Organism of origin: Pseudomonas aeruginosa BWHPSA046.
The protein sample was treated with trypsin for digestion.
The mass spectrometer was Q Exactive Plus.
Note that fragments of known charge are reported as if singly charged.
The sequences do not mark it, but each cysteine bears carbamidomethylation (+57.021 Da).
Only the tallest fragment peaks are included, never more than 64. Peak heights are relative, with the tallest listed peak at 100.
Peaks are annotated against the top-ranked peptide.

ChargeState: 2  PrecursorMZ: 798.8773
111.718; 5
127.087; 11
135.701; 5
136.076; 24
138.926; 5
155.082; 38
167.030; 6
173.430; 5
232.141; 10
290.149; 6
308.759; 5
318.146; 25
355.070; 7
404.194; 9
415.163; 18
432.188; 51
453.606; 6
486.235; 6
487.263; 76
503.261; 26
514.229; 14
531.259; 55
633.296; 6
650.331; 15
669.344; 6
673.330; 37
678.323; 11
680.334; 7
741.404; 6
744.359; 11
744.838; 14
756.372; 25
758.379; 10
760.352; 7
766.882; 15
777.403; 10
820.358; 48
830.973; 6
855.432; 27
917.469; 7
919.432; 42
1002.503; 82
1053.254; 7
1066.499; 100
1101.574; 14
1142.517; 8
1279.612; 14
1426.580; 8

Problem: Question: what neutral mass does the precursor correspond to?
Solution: 1595.740 Da. Working: subtract the proton mass 1.00728 from the m/z, then multiply by 2.

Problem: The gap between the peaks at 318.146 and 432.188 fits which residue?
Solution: The spacing of 114.042 matches asparagine (N), whose residue mass is 114.043.

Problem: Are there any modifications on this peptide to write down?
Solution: Yes, report oxidation on M8.

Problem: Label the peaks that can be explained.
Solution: y2 +GR (232.141) | y5 +PGT (487.263) | y7 +GE (673.330) | y8 +M(+15.99) (820.358) | y9 +V (919.432) | y10 +F (1066.499) | y12 +NV (1279.612) | b2 +PG (155.082) | b3 +Y (318.146) | b4 +N (432.188) | b5 +V (531.259) | b6 +F (678.323) | y9-64 (855.432) | y10-64 (1002.503) | y11-64 (1101.574) | b4-17 (415.163) | b5-17 (514.229) | a2 (127.087) | a3 (290.149) | a4 (404.194) | a5 (503.261) | a6 (650.331) | precursor-64^2 (766.882) | Y immonium (136.076)

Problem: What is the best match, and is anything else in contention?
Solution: PGYNVFVM(+15.99)GEPGTGR, 0.99

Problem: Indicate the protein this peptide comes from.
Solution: endopeptidase La (ALP65_100015, A0A3M5E3B1), residues 63 to 77; number of other genes with the same peptide: 5.